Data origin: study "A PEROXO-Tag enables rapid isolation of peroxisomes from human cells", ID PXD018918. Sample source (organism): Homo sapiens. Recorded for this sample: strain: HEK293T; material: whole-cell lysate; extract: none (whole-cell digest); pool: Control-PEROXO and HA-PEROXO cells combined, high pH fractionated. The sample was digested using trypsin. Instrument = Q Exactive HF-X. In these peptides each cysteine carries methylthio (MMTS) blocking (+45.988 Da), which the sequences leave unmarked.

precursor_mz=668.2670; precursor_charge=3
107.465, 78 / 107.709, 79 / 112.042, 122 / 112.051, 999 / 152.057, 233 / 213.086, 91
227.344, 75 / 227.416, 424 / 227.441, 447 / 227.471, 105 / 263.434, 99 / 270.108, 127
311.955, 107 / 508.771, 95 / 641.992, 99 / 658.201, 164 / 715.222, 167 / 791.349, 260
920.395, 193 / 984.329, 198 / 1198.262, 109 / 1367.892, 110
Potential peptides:
- HADNCAGPDGVEGENGGETK (90%)
Modifications: only the fixed ones
Chemical formula: C77H119N25O34S2
Calculated mass: 2001.7793 Da
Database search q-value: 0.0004
Protein match: Transcriptional repressor CTCF (CTCF, P49711)
Protein's organism: Homo sapiens
Measured neutral mass: 2001.779 Da
Residues the ladder does not order: H1-A6, P8-G10, G13-K20
Peak identities: 791.35 = y8, 984.33 = b10, 920.40 = y9, 715.22 = b7, 658.20 = b6, 270.11 = internal GPD